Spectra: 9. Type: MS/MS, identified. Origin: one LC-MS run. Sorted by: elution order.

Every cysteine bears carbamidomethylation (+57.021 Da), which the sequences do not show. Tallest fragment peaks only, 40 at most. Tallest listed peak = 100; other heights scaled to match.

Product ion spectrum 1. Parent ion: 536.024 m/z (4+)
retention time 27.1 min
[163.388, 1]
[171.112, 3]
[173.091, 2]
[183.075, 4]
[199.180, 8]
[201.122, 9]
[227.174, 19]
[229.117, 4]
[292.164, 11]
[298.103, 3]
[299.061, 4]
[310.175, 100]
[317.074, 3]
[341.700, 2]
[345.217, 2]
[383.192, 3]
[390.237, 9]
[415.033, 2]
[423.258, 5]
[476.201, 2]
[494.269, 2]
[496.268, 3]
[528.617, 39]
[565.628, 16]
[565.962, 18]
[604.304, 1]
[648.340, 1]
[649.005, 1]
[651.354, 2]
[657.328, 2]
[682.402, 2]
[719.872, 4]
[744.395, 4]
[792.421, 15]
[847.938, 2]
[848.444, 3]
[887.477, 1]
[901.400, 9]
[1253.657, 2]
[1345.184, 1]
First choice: EADLEPGQKWTGFHRLEK - high
Cleavages seen: 5 of 17; Protein's organism: Mycolicibacterium smegmatis; Order taken from the database: E1-E5, G7-Q8, K9-W10, T11-F13, H14-K18
Matched peaks: 173.091: a2, 183.075: b2-H2O, 298.103: b3-H2O, 341.700: y5++, 494.269: y8++, 496.268: y12+++, 528.617: y13+++, 651.354: y10++, 682.402: y5, 792.421: y13++, 847.938: y14-H2O++, 848.444: y14-NH3++

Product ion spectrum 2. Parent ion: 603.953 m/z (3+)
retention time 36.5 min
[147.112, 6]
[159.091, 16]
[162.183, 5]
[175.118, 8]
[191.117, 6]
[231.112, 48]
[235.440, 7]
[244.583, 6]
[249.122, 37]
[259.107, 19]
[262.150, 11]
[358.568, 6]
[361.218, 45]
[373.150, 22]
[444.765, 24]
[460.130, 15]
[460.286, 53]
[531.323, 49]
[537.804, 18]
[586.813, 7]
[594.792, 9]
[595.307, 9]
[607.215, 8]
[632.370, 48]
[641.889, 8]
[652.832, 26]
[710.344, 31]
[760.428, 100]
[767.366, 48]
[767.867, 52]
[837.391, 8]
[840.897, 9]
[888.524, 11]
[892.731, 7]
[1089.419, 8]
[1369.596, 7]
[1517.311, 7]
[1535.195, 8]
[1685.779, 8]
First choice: EFNDDDWKGATAVVSR - very high
Cleavages seen: 13 of 15; Protein's organism: Mycolicibacterium smegmatis; Order taken from the database: G9-A10
Matched peaks: 159.091: Imm-W, 175.118: y1, 249.122: a2, 259.107: b2-H2O, 262.150: y2, 361.218: y3, 373.150: b3-H2O, 444.765: y9++, 460.130: internal-NDDD, 460.286: y4, 531.323: y5, 537.804: y10++, 632.370: y6, 652.832: y12++, 710.344: y13++, 760.428: y8, 767.366: y14++, 767.867: y14++ isotope, 840.897: y15++, 888.524: y9, 1089.419: b9-H2O

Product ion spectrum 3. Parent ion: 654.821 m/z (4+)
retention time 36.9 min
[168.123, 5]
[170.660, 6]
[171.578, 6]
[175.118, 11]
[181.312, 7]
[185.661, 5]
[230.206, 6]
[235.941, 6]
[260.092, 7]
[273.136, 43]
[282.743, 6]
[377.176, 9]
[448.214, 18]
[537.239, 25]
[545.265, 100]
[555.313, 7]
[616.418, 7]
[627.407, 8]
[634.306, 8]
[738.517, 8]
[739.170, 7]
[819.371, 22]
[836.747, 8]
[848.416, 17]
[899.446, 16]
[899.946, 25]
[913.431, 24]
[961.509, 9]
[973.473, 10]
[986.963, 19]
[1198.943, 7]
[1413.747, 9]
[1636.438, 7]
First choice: ADVHNPNAPMLEQHTIGFVPASDR - high
Cleavages seen: 10 of 23; Protein's organism: Mycolicibacterium smegmatis; Order taken from the database: A1-N5, P6-A8, P9-T15, S22-D23
Matched peaks: 175.118: y1, 273.136: y5++, 377.176: y3, 448.214: y4, 537.239: b5, 545.265: y5, 819.371: b8, 848.416: y8, 899.446: y16++, 899.946: y16++ isotope, 913.431: b17++, 961.509: y9, 986.963: b18++

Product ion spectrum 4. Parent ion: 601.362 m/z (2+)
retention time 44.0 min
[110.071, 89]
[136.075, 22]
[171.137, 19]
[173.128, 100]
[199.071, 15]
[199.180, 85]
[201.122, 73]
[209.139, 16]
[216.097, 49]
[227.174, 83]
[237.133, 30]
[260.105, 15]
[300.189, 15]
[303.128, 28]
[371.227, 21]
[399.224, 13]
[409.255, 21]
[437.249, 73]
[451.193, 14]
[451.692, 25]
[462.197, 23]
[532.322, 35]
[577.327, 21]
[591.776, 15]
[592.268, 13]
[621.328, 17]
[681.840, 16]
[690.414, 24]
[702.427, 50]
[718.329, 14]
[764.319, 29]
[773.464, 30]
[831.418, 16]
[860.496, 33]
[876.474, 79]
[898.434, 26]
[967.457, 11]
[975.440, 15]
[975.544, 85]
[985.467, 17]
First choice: ILVGELSTITR - high
Cleavages seen: 4 of 10; Order taken from the database: G4-E5, S7-R11
Matched peaks: 199.180: a2, 227.174: b2, 399.224: internal-LVGE, 577.327: y5, 690.414: y6, 876.474: y8, 975.544: y9
Another precursor seems to contribute: SLVAIEDLDAR/2 at m/z 601.32, with 201.122: b2, 300.189: b3, 371.227: b4, 718.329: y6, 831.418: y7

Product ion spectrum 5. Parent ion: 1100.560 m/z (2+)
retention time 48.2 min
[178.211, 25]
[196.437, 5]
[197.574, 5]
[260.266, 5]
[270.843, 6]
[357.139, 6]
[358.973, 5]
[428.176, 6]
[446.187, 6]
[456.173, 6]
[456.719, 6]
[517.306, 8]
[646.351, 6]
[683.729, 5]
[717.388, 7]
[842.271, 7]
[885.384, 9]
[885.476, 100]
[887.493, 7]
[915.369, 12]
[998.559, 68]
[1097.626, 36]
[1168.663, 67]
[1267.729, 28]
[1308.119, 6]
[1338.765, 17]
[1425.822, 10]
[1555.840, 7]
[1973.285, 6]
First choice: ATGTDAEESAVAVLPAAETAVAR - very high
Cleavages seen: 11 of 22; Order taken from the database: A1-D5, A6-E8, P15-A16, T19-R23
Matched peaks: 428.176: b5-H2O, 446.187: b5, 517.306: y5, 646.351: y6, 717.388: y7, 885.476: y9, 915.369: b10-H2O, 998.559: y10, 1097.626: y11, 1168.663: y12, 1267.729: y13, 1338.765: y14, 1425.822: y15

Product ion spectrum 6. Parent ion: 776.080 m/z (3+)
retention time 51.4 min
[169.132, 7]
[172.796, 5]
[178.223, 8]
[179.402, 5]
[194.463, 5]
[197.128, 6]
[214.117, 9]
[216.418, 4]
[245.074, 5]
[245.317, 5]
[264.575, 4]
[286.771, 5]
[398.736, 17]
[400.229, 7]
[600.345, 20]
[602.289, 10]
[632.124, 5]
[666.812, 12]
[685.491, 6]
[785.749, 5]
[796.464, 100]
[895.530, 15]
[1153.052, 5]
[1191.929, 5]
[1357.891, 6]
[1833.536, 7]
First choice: AAAAWKDGVFADEVVPVSIPQR - high
Cleavages seen: 7 of 21; Protein's organism: Mycolicibacterium smegmatis; Order taken from the database: A4-D12, P16-V17, S18-I19, P20-R22
Matched peaks: 169.132: internal-VP-CO, 197.128: internal-VP, 214.117: b3, 245.074: internal-DE, 398.736: y7++, 400.229: y3, 600.345: y5, 602.289: b12++, 666.812: b13++, 796.464: y7, 895.530: y8

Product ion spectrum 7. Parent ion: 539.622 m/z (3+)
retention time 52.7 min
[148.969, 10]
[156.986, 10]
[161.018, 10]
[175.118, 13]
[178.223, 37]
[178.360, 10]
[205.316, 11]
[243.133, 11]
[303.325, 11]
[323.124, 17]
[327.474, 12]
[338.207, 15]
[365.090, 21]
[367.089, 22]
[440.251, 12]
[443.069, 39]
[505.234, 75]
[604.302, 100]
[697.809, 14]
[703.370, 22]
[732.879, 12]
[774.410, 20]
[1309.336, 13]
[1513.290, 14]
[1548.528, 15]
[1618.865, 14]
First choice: ELLATSLDAVVSQDR - high
Cleavages seen: 6 of 14; Protein's organism: Mycolicibacterium smegmatis; Order taken from the database: E1-L2, L3-D8, S12-D14
Matched peaks: 175.118: y1, 243.133: b2, 338.207: b3-H2O, 505.234: y4, 604.302: y5, 703.370: y6, 774.410: y7

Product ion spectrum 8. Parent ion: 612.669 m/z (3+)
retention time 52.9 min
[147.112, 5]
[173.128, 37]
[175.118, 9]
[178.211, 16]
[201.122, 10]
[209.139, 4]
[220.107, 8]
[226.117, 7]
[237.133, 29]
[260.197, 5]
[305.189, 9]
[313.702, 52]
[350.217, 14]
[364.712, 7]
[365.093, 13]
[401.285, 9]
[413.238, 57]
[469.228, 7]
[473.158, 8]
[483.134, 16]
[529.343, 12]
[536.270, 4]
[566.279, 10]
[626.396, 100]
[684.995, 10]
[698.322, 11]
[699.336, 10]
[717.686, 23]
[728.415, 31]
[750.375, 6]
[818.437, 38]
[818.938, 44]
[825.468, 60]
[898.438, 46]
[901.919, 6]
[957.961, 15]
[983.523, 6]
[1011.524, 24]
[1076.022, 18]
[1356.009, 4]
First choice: SLPREWELPPIEELK - high
Cleavages seen: 6 of 14; Protein's organism: Mycolicibacterium smegmatis; Order taken from the database: S1-L2, P3-E7, P10-E13
Matched peaks: 147.112: y1, 173.128: a2, 201.122: b2, 260.197: y2, 364.712: y6++, 413.238: y7++, 469.228: internal-PIEE, 566.279: internal-PPIEE, 698.322: internal-PREWE, 728.415: y6, 818.437: y13++, 818.938: y13++ isotope, 825.468: y7, 898.438: b7, 983.523: a8, 1011.524: b8
Another precursor seems to contribute: VHLYDAFGYKESDRVIAADPAIPQLLR/5 at m/z 612.33, with 175.118: y1, 237.133: b2, 350.217: b3, 401.285: y3, 529.343: y4, 626.396: y5

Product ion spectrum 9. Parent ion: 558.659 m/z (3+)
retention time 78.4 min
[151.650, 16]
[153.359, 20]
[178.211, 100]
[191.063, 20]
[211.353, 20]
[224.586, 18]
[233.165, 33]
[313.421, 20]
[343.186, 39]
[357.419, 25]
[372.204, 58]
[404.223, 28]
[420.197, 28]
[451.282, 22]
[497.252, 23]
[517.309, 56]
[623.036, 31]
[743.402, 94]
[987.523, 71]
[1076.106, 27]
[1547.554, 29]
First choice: LFLSIIPFPEISAAR - high
Cleavages seen: 4 of 14; Protein's organism: Mycolicibacterium smegmatis; Order taken from the database: L1-I6, P7-F8, P9-E10, S12-R15
Matched peaks: 233.165: a2, 372.204: y7++, 404.223: y4, 517.309: y5, 743.402: y7, 987.523: y9

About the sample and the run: Sample from Mycolicibacterium smegmatis. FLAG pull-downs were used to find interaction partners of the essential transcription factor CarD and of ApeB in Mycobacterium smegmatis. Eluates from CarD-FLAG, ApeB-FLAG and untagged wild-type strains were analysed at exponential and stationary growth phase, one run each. Anti-FLAG M2 resin immunoprecipitation from lysates, elution with 3x FLAG peptide, tryptic digestion; nanoLC on Acclaim PepMap100 50 cm column coupled to Orbitrap Fusion Lumos, label-free. Experimental condition: material: cells; genotype: wild type (untagged); time: stationary phase (24 h); medium: Middlebrook 7H9 with 0.2% glycerol and 0.05% Tween 80; extract: anti-FLAG immunoprecipitation eluate. The enzyme used for digestion was trypsin. Peptides were fragmented with HCD and the spectra were recorded on Orbitrap Fusion Lumos.